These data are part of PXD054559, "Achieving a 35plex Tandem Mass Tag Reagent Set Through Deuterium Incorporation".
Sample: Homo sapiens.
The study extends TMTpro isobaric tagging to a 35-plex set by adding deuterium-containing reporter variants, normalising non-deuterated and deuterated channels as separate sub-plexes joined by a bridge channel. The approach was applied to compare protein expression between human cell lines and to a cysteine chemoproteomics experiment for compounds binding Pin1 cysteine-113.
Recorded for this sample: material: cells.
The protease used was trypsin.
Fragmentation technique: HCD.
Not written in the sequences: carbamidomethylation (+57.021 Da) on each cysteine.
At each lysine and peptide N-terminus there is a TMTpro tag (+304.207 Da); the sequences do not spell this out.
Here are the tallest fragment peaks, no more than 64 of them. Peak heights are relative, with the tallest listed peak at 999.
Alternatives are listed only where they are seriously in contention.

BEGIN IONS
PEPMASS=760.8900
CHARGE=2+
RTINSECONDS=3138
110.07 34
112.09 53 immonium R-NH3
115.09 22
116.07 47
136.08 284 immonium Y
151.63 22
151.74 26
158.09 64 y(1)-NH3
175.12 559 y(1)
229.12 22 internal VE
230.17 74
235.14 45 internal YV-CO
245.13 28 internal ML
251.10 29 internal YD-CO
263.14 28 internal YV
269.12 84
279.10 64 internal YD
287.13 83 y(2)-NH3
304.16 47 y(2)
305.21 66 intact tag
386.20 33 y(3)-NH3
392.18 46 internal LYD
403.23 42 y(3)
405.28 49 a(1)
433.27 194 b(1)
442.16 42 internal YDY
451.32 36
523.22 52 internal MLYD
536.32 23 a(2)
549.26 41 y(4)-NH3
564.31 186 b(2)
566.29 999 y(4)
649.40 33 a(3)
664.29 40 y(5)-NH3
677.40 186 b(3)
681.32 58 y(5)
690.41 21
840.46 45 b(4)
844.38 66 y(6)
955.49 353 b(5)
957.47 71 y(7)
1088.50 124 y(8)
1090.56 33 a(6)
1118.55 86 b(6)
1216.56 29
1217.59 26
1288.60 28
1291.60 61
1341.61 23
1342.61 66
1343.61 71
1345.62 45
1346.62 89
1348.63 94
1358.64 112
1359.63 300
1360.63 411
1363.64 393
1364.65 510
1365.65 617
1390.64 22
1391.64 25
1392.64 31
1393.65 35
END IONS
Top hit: QMLYDYVER
Reliability: very high, 99%
Lower-ranked matches: none found
Modified residues: only the fixed ones
Theoretical neutral mass: 1519.7666 Da
Error: -0.7 ppm
Backbone bonds with an ion: 8 of 8
Protein match: DNA polymerase delta subunit 3 (POLD3, Q15054)
Location: 39-47
Precursor neutral mass: 1519.765 Da
Residues the ladder does not order: none